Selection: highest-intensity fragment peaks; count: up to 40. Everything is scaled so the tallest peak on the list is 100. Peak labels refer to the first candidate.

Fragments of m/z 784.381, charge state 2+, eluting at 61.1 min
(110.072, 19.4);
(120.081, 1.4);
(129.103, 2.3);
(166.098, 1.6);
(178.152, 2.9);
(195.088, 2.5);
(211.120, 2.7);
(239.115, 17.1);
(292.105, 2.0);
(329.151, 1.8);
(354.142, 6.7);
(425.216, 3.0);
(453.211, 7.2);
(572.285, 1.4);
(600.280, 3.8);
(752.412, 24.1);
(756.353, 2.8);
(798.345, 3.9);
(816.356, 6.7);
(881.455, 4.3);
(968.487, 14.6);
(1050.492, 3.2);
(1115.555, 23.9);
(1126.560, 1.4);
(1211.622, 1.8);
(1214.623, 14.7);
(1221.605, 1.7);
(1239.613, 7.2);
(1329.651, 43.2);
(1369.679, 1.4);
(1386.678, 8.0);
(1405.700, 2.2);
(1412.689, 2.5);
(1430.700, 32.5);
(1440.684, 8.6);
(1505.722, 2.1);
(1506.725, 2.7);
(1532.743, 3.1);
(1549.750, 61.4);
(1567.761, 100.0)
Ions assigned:
immonium H: 110.072
immonium F: 120.081
a2: 211.120
b2: 239.115
y2: 329.151
b3: 354.142
a4: 425.216
b4: 453.211
a5: 572.285
b5: 600.280
y6: 752.412
b7-H2O: 798.345
b7: 816.356
y7: 881.455
y8: 968.487
y9: 1115.555
a11: 1211.622
y10: 1214.623
b11-H2O: 1221.605
b11: 1239.613
y11: 1329.651
b12: 1386.678
y12-H2O: 1412.689
y12: 1430.700
prec: 1567.761
Sequences that fit:
1) HTDVFSEPRAVFY | 99%
Modified residues: none
Matched intensity: 78%
Taxon: Homo sapiens

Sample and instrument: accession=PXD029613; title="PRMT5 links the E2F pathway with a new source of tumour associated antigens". The specimen is from Homo sapiens. Experimental condition: strain: HCT116; material: colon cancer cells. The workflow contained no protease digestion step. Instrument: Orbitrap Fusion Lumos.